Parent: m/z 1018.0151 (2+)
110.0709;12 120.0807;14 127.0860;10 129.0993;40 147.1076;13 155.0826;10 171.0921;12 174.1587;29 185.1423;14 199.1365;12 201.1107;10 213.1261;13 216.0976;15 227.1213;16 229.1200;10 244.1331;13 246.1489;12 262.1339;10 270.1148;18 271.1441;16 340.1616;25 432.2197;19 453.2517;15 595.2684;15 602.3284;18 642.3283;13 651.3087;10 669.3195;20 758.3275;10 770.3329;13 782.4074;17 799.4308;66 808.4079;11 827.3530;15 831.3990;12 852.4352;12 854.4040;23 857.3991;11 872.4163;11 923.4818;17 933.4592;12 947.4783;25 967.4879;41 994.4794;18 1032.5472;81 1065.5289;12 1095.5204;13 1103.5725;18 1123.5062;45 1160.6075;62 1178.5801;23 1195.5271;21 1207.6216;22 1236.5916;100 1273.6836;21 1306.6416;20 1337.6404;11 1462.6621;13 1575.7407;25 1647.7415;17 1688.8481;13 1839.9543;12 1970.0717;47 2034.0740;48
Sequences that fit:
* GPDPEVYVHEIPGGQLTNL: secure
Modifications: none
Elemental formula: C91H139N23O30
Error: +4.8 ppm
Backbone bonds with an ion: 10 of 18
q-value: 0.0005
Peptide ends: one end was not made by the enzyme
Residues whose order the peaks leave open: G1-P2, D3-V6, P12-Q15, N18-L19
Assigned peaks:
110.0709;12(H immonium) 120.0807;14(?) 127.0860;10(a2) 129.0993;40(?) 147.1076;13(?) 155.0826;10(b2) 171.0921;12(?) 174.1587;29(?) 185.1423;14(?) 199.1365;12(?) 201.1107;10(?) 213.1261;13(?) 216.0976;15(?) 227.1213;16(?) 229.1200;10(y2-NH3) 244.1331;13(?) 246.1489;12(y2) 262.1339;10(?) 270.1148;18(?) 271.1441;16(?) 340.1616;25(int(PGGQ)) 432.2197;19(?) 453.2517;15(?) 595.2684;15(b6) 602.3284;18(?) 642.3283;13(?) 651.3087;10(?) 669.3195;20(?) 758.3275;10(b7) 770.3329;13(?) 782.4074;17(y8-NH3) 799.4308;66(y8) 808.4079;11(?) 827.3530;15(?) 831.3990;12(?) 852.4352;12(?) 854.4040;23(?) 857.3991;11(b8) 872.4163;11(?) 923.4818;17(?) 933.4592;12(?) 947.4783;25(?) 967.4879;41(?) 994.4794;18(b9) 1032.5472;81(?) 1065.5289;12(?) 1095.5204;13(?) 1103.5725;18(?) 1123.5062;45(b10) 1160.6075;62(y11-H2O) 1178.5801;23(?) 1195.5271;21(?) 1207.6216;22(?) 1236.5916;100(b11) 1273.6836;21(?) 1306.6416;20(?) 1337.6404;11(?) 1462.6621;13(?) 1575.7407;25(b15) 1647.7415;17(?) 1688.8481;13(b16) 1839.9543;12(?) 1970.0717;47(?) 2034.0740;48(?)

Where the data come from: Digestion was done with trypsin.